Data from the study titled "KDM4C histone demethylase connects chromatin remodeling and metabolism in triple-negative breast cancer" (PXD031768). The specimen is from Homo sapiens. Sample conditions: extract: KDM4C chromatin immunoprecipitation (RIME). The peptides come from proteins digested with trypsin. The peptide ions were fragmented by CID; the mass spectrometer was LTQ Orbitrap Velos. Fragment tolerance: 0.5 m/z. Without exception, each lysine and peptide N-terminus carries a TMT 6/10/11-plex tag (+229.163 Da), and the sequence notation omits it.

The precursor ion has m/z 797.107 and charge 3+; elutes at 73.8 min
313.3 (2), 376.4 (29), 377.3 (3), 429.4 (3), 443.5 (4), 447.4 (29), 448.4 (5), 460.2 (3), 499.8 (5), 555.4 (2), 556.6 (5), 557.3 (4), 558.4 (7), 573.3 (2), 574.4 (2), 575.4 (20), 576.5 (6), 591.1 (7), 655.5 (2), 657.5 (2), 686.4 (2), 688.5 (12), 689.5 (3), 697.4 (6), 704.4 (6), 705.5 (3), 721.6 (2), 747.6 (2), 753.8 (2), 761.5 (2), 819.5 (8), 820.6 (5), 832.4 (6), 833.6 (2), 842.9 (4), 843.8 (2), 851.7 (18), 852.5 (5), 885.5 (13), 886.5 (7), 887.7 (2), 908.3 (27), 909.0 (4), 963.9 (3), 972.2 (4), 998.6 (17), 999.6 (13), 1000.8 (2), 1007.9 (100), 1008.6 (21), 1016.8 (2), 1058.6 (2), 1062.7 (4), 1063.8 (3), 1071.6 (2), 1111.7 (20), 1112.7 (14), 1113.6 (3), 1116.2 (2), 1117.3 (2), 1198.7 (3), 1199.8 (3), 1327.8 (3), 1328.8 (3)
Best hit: AQEVEVLLSENEMLQAK
Estimated confidence: 99%
Modified residues: only the fixed ones; Chemical formula: C98[13C]8H179N23[15N]2O34S; Explained intensity: 74%; Bonds covered: 11 of 16; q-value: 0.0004; Source protein: GRIP1-associated protein 1 (GRIPAP1, Q4V328); Order taken from the database: A1-V4, E5-V6, N11-E12
Marked peaks: 376.4 y1; 377.3 y1 isotope; 447.4 y2; 448.4 y2 isotope; 556.6 b8 2+; 575.4 y3; 576.5 y3 isotope; 657.5 b4; 688.5 y4; 689.5 y4 isotope; 819.5 y5; 820.6 y5 isotope; 851.7 b13 2+; 885.5 b6; 886.5 b6 isotope; 908.3 b14 2+; 998.6 b7; 999.6 b7 isotope; 1007.9 b16 2+; 1062.7 y7; 1063.8 y7 isotope; 1111.7 b8; 1112.7 b8 isotope; 1198.7 b9; 1199.8 b9 isotope; 1327.8 b10; 1328.8 b10 isotope